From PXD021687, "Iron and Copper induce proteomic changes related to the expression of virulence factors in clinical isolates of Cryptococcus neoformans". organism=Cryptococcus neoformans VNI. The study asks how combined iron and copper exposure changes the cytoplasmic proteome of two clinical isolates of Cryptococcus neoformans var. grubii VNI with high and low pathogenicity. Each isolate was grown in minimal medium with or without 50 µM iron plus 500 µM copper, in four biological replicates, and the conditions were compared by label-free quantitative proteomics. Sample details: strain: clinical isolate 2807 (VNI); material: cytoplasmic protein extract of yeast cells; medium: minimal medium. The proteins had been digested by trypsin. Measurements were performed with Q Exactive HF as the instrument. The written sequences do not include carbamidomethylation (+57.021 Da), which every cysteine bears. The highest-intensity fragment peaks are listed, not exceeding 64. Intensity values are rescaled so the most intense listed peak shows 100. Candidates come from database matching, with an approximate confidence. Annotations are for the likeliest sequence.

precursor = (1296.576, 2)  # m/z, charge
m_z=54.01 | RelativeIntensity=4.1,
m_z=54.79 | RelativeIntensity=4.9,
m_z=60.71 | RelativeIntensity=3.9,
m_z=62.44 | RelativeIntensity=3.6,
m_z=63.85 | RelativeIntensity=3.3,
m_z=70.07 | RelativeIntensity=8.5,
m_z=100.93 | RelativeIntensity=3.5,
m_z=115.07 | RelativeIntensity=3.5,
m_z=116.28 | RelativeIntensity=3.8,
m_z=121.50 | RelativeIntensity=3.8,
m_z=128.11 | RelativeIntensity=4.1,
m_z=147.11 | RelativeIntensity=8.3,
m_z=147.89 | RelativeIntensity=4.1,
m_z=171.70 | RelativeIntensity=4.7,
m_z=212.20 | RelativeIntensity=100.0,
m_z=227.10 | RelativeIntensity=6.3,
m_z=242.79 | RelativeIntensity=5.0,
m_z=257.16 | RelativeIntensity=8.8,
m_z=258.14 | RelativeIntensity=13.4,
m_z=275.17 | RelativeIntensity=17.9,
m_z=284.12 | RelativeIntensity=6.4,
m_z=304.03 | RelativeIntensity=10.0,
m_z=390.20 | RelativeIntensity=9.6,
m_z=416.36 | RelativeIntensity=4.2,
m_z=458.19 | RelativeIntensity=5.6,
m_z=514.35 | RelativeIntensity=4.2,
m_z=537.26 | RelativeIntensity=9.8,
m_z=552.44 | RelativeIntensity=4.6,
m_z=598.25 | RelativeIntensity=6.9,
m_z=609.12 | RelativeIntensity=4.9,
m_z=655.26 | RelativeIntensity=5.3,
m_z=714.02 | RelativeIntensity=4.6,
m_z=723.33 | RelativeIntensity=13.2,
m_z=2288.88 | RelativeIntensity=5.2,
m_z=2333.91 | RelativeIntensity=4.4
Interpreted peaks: 147.11: y1+ +K | 275.17: y2+ +Q | 390.20: y3+ +D | 537.26: y4+ +F | 723.33: y6+ +GE | 458.19: b5+ | 257.16: y2-H2O+ | 258.14: y2-NH3+ | 598.25: b7-H2O+ | 655.26: b8-H2O+ | 284.12: internal PEG | 70.07: immonium P
ID: GSSPEGTGYDIYDIWDLGEFDQK - 90%
Elemental formula: C116H162N26O42
Calculated mass: 2591.1340 Da
Source protein: Alpha-amylase (CNAG_03146, J9VPG5)
Residues: 116-138
Observed mass: 2591.137 Da